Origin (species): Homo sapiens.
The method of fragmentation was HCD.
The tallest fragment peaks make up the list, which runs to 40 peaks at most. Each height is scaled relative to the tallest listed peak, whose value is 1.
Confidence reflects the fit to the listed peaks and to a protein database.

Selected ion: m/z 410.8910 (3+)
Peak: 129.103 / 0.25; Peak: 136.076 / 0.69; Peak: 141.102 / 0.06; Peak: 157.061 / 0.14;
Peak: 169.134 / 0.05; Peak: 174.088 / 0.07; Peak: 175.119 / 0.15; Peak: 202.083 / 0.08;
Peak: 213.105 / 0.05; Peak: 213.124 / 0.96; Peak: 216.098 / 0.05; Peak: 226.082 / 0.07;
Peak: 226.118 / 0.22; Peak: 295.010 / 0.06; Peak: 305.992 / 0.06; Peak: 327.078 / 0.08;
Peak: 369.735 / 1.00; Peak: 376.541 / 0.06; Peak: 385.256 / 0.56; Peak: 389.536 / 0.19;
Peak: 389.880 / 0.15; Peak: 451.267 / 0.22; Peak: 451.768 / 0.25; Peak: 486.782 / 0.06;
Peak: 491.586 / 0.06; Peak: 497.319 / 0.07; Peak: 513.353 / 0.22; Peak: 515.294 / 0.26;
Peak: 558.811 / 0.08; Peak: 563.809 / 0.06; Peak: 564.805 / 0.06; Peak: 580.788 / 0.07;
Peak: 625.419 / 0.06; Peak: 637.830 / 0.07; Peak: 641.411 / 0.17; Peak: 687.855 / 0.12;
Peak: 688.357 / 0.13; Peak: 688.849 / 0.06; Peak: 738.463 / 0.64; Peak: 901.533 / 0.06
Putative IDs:
- NSGAYPQKPLR: 99%
Modified residues: none
Molecular formula: C54H87N17O16
Precursor error: -0.4 ppm
Species: Homo sapiens
Fragment assignments: 136.076: immonium Y, 174.088: a2, 175.119: y1, 202.083: b2, 216.098: internal-SGA, 226.118: internal-PQ, 369.735: y6²⁺, 385.256: y3, 451.267: y7²⁺, 451.768: y7²⁺ M+1, 486.782: y8²⁺, 513.353: y4, 515.294: y9²⁺, 558.811: y10²⁺, 641.411: y5, 738.463: y6, 901.533: y7